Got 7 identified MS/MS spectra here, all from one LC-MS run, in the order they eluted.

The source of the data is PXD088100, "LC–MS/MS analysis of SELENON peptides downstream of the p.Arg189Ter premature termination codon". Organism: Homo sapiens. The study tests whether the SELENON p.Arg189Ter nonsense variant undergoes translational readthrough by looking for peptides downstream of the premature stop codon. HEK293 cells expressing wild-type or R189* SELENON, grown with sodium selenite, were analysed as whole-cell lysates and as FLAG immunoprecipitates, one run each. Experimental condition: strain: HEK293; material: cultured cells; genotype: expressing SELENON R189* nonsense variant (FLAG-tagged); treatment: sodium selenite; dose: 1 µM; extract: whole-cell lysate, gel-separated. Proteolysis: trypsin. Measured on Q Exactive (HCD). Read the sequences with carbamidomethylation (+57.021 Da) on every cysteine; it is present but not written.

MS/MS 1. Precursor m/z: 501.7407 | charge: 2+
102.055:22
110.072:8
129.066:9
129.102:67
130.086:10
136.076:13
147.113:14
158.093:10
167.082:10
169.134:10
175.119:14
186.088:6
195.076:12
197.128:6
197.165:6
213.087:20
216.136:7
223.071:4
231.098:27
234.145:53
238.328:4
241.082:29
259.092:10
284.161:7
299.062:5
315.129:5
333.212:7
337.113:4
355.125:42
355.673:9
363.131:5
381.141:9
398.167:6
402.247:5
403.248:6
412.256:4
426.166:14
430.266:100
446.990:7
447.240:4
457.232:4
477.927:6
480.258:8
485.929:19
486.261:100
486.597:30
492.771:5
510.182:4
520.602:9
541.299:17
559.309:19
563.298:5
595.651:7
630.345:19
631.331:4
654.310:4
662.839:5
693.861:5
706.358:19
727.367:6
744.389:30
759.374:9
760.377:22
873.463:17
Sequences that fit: {"EENAEPVSK": 0.99}
Peak identities: [(147.113, "y1 +K"), (234.145, "y2 +S"), (333.212, "y3 +V"), (430.266, "y4 +P"), (559.309, "y5 +E"), (630.345, "y6 +A"), (744.389, "y7 +N"), (259.092, "b2 +EE"), (129.102, "y1-H2O"), (130.086, "y1-NH3"), (216.136, "y2-H2O"), (412.256, "y4-H2O"), (541.299, "y5-H2O"), (727.367, "y7-NH3"), (241.082, "b2-H2O"), (355.125, "b3-H2O"), (426.166, "b4-H2O"), (102.055, "a1"), (231.098, "a2"), (158.093, "internal NA-CO"), (169.134, "internal PV-CO"), (186.088, "internal NA"), (197.128, "internal PV"), (284.161, "internal PVS"), (315.129, "internal ENA")]

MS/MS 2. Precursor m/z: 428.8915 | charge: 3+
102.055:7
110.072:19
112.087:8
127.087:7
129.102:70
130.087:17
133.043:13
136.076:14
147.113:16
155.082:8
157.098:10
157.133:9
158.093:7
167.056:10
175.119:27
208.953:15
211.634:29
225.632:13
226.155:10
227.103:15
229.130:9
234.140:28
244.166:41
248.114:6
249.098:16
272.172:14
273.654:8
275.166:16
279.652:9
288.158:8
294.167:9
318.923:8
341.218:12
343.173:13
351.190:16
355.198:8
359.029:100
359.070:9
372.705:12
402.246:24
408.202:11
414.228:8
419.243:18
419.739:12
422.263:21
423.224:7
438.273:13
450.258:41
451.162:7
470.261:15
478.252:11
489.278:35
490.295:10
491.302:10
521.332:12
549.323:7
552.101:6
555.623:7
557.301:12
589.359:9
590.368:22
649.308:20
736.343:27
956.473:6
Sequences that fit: {"RHGVVSCSGVAR": 0.99}
Peak identities: [(175.119, "y1 +R"), (402.246, "y4 +GVA"), (489.278, "y5 +S"), (649.308, "y6 +C"), (736.343, "y7 +S"), (294.167, "b2 +RH"), (351.190, "b3 +G"), (450.258, "b4 +V"), (225.632, "b4(2+)"), (549.323, "b5 +V"), (275.166, "b5(2+)"), (158.093, "y1-NH3"), (229.130, "y2-NH3"), (422.263, "a4"), (521.332, "a5"), (110.072, "Imm-H"), (112.087, "Imm-R-NH3"), (133.043, "Imm-C(cam)")]

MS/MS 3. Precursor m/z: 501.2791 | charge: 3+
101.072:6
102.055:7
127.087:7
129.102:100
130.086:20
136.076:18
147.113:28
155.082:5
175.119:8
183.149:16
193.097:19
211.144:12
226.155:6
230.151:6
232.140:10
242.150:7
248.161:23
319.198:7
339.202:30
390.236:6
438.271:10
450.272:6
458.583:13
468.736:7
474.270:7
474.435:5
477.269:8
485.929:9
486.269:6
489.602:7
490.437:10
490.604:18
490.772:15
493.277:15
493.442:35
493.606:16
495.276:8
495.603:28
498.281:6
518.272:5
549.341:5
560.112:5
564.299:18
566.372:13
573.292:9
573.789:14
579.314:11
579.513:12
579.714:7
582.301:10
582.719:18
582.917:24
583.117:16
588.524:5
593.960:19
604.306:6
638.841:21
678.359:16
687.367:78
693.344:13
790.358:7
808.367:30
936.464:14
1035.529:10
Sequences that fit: {"KPLQVKDESSAATK": 0.99}
Peak identities: [(147.113, "y1 +K"), (248.161, "y2 +T"), (319.198, "y3 +A"), (390.236, "y4 +A"), (477.269, "y5 +S"), (564.299, "y6 +S"), (693.344, "y7 +E"), (808.367, "y8 +D"), (936.464, "y9 +K"), (468.736, "y9(2+)"), (1035.529, "y10 +V"), (518.272, "y10(2+)"), (582.301, "y11(2+) +Q"), (638.841, "y12(2+) +L"), (687.367, "y13(2+) +P"), (458.583, "y13(3+)"), (226.155, "b2 +KP"), (566.372, "b5 +LQV"), (678.359, "b13(2+)"), (129.102, "y1-H2O"), (130.086, "y1-NH3"), (230.151, "y2-H2O"), (790.358, "y8-H2O"), (573.292, "y11-H2O(2+)"), (573.789, "y11-NH3(2+)"), (450.272, "b4-NH3"), (549.341, "b5-NH3"), (495.276, "prec-H2O(3+)"), (495.603, "prec-NH3(3+)"), (183.149, "internal PL-CO"), (211.144, "internal PL"), (242.150, "internal LQ"), (339.202, "internal PLQ"), (438.271, "internal PLQV"), (101.072, "Imm-Q"), (102.055, "Imm-E")]

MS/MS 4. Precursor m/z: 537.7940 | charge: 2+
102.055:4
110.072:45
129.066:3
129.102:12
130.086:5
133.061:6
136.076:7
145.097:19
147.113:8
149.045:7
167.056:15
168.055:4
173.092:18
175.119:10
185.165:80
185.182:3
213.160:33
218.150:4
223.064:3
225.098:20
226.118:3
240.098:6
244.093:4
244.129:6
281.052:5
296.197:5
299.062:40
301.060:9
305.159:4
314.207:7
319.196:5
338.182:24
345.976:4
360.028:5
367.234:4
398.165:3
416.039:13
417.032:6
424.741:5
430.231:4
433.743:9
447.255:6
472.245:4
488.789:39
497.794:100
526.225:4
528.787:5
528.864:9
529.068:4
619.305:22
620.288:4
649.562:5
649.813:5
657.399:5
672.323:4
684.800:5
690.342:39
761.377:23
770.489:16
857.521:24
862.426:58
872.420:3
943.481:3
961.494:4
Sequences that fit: {"LVTAAGDQTAK": 0.99}
Peak identities: [(147.113, "y1 +K"), (218.150, "y2 +A"), (319.196, "y3 +T"), (447.255, "y4 +Q"), (619.305, "y6 +GD"), (690.342, "y7 +A"), (761.377, "y8 +A"), (862.426, "y9 +T"), (961.494, "y10 +V"), (213.160, "b2 +LV"), (314.207, "b3 +T"), (129.102, "y1-H2O"), (130.086, "y1-NH3"), (430.231, "y4-NH3"), (943.481, "y10-H2O"), (472.245, "y10-H2O(2+)"), (296.197, "b3-H2O"), (367.234, "b4-H2O"), (185.165, "a2"), (528.787, "prec-H2O(2+)"), (226.118, "internal TAA-H2O"), (244.093, "internal AGD"), (244.129, "internal TAA")]

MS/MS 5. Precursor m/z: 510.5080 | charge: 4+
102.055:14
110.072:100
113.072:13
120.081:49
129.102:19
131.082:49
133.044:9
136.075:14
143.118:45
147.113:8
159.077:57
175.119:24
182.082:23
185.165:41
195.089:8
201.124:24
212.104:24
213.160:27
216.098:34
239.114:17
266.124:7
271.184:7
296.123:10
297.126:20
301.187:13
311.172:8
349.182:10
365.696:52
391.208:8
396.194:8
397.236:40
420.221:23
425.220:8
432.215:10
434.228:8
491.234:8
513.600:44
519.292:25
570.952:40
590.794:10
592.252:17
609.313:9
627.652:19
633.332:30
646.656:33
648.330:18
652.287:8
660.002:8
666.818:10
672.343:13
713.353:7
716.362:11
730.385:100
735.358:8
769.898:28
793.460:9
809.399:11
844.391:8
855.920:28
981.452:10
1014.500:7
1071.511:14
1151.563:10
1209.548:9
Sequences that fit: {"TGGIGDSRPPSFHPNVASSR": 0.99}
Peak identities: [(175.119, "y1 +R"), (349.182, "y3 +SS"), (420.221, "y4 +A"), (519.292, "y5 +V"), (633.332, "y6 +N"), (730.385, "y7 +P"), (365.696, "y7(2+)"), (434.228, "y8(2+) +H"), (648.330, "y12(2+)"), (769.898, "y14(2+) +SR"), (513.600, "y14(3+)"), (855.920, "y16(2+) +GD"), (570.952, "y16(3+)"), (627.652, "y18(3+) +GI"), (646.656, "y19(3+) +G"), (159.077, "b2 +TG"), (216.098, "b3 +G"), (713.353, "y7-NH3"), (425.220, "y8-H2O(2+)"), (590.794, "y11-H2O(2+)"), (311.172, "b4-H2O"), (131.082, "a2"), (212.104, "internal PN"), (110.072, "Imm-H"), (120.081, "Imm-F")]

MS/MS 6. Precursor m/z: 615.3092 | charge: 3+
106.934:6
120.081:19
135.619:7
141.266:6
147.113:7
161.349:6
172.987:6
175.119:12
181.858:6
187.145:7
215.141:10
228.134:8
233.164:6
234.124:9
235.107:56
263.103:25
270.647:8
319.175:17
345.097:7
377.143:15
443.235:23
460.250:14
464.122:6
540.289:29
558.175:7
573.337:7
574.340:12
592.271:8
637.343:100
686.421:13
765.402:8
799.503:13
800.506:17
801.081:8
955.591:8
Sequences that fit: {"DFNFLTLNNQPPPGNR": 0.90}
Peak identities: [(175.119, "y1 +R"), (443.235, "y4 +PGN"), (540.289, "y5 +P"), (270.647, "y5(2+)"), (637.343, "y6 +P"), (319.175, "y6(2+)"), (765.402, "y7 +Q"), (263.103, "b2 +DF"), (377.143, "b3 +N"), (235.107, "a2"), (187.145, "internal LT-CO"), (215.141, "internal LT"), (228.134, "internal LN"), (120.081, "Imm-F")]

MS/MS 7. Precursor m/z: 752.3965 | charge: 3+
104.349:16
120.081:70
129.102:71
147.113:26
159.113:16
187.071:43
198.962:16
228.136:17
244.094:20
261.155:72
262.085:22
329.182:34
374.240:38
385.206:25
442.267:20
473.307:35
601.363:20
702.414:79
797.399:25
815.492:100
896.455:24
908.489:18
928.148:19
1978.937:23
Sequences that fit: {"FKNM[+15.9949]FLVGEGDSVITQVLNK": 0.90}
Peak identities: [(147.113, "y1 +K"), (261.155, "y2 +N"), (374.240, "y3 +L"), (473.307, "y4 +V"), (601.363, "y5 +Q"), (702.414, "y6 +T"), (815.492, "y7 +I"), (797.399, "b6"), (896.455, "b7 +V"), (129.102, "y1-H2O"), (187.071, "internal GE"), (244.094, "internal GEG"), (262.085, "internal NM[+15.9949]"), (329.182, "internal TQV"), (442.267, "internal VITQ"), (120.081, "Imm-F")]